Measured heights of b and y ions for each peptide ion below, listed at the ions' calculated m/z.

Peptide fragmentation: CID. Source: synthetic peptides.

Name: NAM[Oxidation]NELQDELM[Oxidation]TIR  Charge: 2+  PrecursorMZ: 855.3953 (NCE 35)
893.440 (100) [y7]  1021.498 (83) [y8]  1134.582 (75) [y9]  536.286 (49) [y4]  762.855 (47) [y12++]
389.251 (42) [y3]  649.370 (40) [y5]  576.208 (38) [b5]  778.413 (32) [y6]  689.292 (30) [b6]
689.338 (30) [y11++]  817.351 (28) [b7]  1377.668 (27) [y11]  1535.672 (25) [b13]  798.374 (22) [y13++]
1321.540 (21) [b11]  1174.505 (20) [b10]  932.378 (18) [b8]  1263.625 (17) [y10]  1061.420 (15) [b9]
1422.588 (8) [b12]  288.203 (7) [y2]  333.123 (7) [b3]  447.166 (5) [b4]  447.223 (5) [y7++]
1524.703 (2) [y12]  632.316 (2) [y10++]

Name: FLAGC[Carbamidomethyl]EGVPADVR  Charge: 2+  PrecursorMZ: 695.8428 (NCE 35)
557.304 (100) [y5]  834.381 (45) [b8]  713.394 (16) [y7]  274.187 (16) [y2]  1059.489 (11) [y10]
1117.498 (11) [b11]  1130.526 (10) [y11]  842.437 (10) [y8]  565.767 (9) [y11++]  678.292 (8) [b6]
1002.467 (6) [y9]  1002.471 (6) [b10]  656.373 (5) [y6]  261.160 (3) [b2]  549.249 (3) [b5]
735.313 (3) [b7]  389.214 (2) [y3]  389.218 (2) [b4]  332.197 (2) [b3]  1216.567 (2) [b12]
622.309 (2) [y12++]  501.737 (1) [y9++]  460.251 (1) [y4]  931.434 (1) [b9]  530.248 (1) [y10++]
357.201 (1) [y7++]  1243.610 (1) [y12]

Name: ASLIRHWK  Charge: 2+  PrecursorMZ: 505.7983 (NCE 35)
678.405 (100) [b6]  864.484 (50) [b7]  432.746 (48) [b7++]  333.192 (42) [y2]  470.251 (35) [y3]
470.280 (35) [y7++]  426.764 (31) [y6++]  626.352 (26) [y4]  541.346 (22) [b5]  739.436 (21) [y5]
159.076 (12) [b2]  852.520 (6) [y6]  272.160 (6) [b3]  370.222 (6) [y5++]  339.706 (3) [b6++]
147.113 (3) [y1]  385.245 (3) [b4]  271.176 (1) [b5++]  939.552 (1) [y7]  313.680 (1) [y4++]

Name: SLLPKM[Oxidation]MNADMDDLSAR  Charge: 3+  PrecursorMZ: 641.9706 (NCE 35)
805.852 (100) [y14++]  862.394 (34) [y15++]  314.207 (12) [b3]  676.326 (10) [y6]  922.393 (8) [y8]
559.273 (7) [b10++]  796.362 (7) [b14++]  739.820 (6) [b13++]  201.123 (6) [b2]  501.759 (5) [b9++]
333.188 (5) [y3]  561.299 (4) [y5]  554.240 (4) [y10++]  682.306 (4) [b12++]  446.272 (4) [y4]
839.878 (3) [b15++]  619.761 (2) [y11++]  466.241 (2) [b8++]  404.187 (2) [y7++]  1117.538 (2) [b10]
497.219 (2) [y9++]  817.431 (2) [b7]  461.700 (2) [y8++]  539.355 (2) [b5]  993.431 (1) [y9]
686.391 (1) [b6]  246.156 (1) [y2]  757.326 (1) [y13++]  918.936 (1) [y16++]  409.219 (1) [b7++]
1002.511 (1) [b9]  693.278 (1) [y12++]  931.474 (1) [b8]  270.181 (1) [b5++]  875.396 (1) [b16++]
281.153 (1) [y5++]  411.260 (1) [b4]  1107.474 (1) [y10]

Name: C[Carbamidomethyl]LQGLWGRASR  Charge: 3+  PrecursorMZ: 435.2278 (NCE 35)
515.781 (100) [y9++]  451.751 (51) [y8++]  274.122 (19) [b2]  366.699 (18) [y6++]  423.241 (10) [y7++]
572.286 (10) [b5]  572.323 (10) [y10++]  402.181 (9) [b3]  521.766 (3) [b9++]  565.282 (1) [b10++]
175.119 (1) [y1]  333.188 (1) [y3]  486.248 (1) [b8++]  459.202 (1) [b4]  546.311 (1) [y5]
245.148 (1) [y4++]  489.289 (1) [y4]  262.151 (1) [y2]  758.365 (1) [b6]  131.579 (1) [y2++]
845.474 (1) [y7]  167.098 (1) [y3++]  902.495 (1) [y8]  815.387 (1) [b7]  732.390 (1) [y6]

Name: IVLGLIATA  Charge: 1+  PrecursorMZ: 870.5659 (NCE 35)
680.471 (100) [b7]  781.518 (89) [b8]  496.349 (67) [b5]  609.433 (54) [b6]  658.413 (17) [y7]
383.265 (8) [b4]  757.482 (4) [y8]  545.329 (2) [y6]  375.224 (1) [y4]  488.308 (1) [y5]

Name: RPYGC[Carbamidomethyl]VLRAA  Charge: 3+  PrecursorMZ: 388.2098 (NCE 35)
430.277 (100) [y4]  367.176 (59) [b6++]  317.642 (42) [b5++]  455.234 (36) [y8++]  529.346 (28) [y5]
423.718 (21) [b7++]  254.161 (17) [b2]  634.277 (16) [b5]  537.287 (10) [b9++]  265.176 (10) [y5++]
215.642 (10) [y4++]  373.703 (10) [y7++]  733.345 (6) [b6]  345.192 (4) [y6++]  501.769 (3) [b8++]
474.246 (2) [b4]  161.092 (1) [y2]  689.376 (1) [y6]  417.224 (1) [b3]  237.627 (1) [b4++]
159.100 (1) [y3++]  746.398 (1) [y7]

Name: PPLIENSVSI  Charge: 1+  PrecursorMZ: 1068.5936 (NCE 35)
550.324 (100) [b5]  850.467 (100) [b8]  421.281 (71) [b4]  751.398 (54) [b7]  664.366 (54) [b6]
937.499 (47) [b9]  971.541 (12) [y9]  308.197 (11) [b3]  874.488 (4) [y8]  761.404 (3) [y7]
648.320 (2) [y6]  405.234 (1) [y4]  519.277 (1) [y5]  318.202 (1) [y3]

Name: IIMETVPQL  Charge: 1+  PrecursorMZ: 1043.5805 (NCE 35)
687.375 (100) [b6]  357.213 (23) [y3]  912.486 (6) [b8]  588.306 (5) [b5]  487.258 (4) [b4]
686.372 (3) [y6]  817.412 (3) [y7]  456.282 (3) [y4]  358.216 (1) [b3]  930.496 (1) [y8]
557.329 (1) [y5]  784.427 (1) [b7]

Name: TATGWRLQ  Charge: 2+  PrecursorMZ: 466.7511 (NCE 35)
380.709 (100) [y6++]  760.410 (91) [y6]  659.362 (43) [y5]  602.341 (28) [y4]  416.227 (22) [y7++]
416.262 (22) [y3]  173.092 (20) [b2]  786.426 (18) [b7]  673.342 (9) [b6]  274.140 (9) [b3]
260.160 (7) [y2]  517.241 (5) [b5]  147.076 (5) [y1]  331.161 (5) [b4]  330.185 (3) [y5++]
393.716 (2) [b7++]  831.447 (1) [y7]  301.674 (1) [y4++]  337.174 (1) [b6++]

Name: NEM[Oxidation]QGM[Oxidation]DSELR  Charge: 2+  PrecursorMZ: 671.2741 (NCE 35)
549.731 (100) [y9++]  823.361 (79) [y7]  619.305 (48) [y5]  951.420 (46) [y8]  1098.455 (29) [y9]
504.278 (25) [y4]  288.203 (24) [y2]  391.128 (18) [b3]  519.187 (16) [b4]  614.253 (16) [y10++]
766.340 (16) [y6]  417.246 (14) [y3]  838.271 (12) [b7]  1167.429 (10) [b10]  244.093 (10) [b2]
1054.345 (10) [b9]  723.244 (7) [b6]  925.303 (4) [b8]  576.208 (4) [b5]  476.214 (3) [y8++]
310.156 (2) [y5++]  383.674 (1) [y6++]  1227.498 (1) [y10]  412.184 (1) [y7++]